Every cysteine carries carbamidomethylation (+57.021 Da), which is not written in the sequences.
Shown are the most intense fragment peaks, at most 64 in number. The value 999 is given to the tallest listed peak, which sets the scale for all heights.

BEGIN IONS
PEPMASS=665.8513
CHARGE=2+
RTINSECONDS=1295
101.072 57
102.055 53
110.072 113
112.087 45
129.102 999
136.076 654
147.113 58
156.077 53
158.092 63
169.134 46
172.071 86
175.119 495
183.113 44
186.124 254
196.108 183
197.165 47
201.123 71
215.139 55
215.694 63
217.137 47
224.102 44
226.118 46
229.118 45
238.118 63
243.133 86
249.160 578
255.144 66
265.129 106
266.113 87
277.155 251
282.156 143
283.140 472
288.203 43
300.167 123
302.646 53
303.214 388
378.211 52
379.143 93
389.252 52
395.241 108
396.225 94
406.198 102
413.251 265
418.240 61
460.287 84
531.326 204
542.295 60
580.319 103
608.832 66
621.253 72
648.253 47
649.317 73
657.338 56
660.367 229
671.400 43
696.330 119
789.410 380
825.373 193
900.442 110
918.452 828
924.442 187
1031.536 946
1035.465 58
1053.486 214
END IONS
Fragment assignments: {"y1": 175.119, "y2": 288.203, "y3": 389.252, "y4": 460.287, "y5": 531.326, "y6": 660.367, "y7": 789.410, "y8": 918.452, "y9": 1031.536, "y10++": 580.319, "y11++": 608.832, "b2": 172.071, "b3": 300.167, "b4": 413.251, "b5": 542.295, "y1-NH3": 158.092, "y8-H2O": 900.442, "b3-H2O": 282.156, "b3-NH3": 283.140, "b4-H2O": 395.241, "b4-NH3": 396.225, "b9-H2O": 924.442, "precursor-NH3++": 657.338, "int. GK": 186.124, "int. TL": 215.139, "int. LE": 243.133, "immonium E": 102.055, "immonium R-NH3": 112.087}
Proposed peptide: NGKLEEEAATLR
Assignment confidence: 99%
Competing matches: none close
Modified residues: none; Elemental formula: C55H95N17O21; Calculated mass: 1329.6888 Da; Precursor error: -0.6 ppm; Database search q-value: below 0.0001; Order not shown by the fragments: none

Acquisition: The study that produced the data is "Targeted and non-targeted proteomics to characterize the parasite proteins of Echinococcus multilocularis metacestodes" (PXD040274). Sample origin: Echinococcus multilocularis. Experimental condition: material: metacestode vesicle tissue; method: nanoLC C18, Q Exactive, data-dependent label-free. Protein cleavage by trypsin. Spectra were acquired by HCD fragmentation.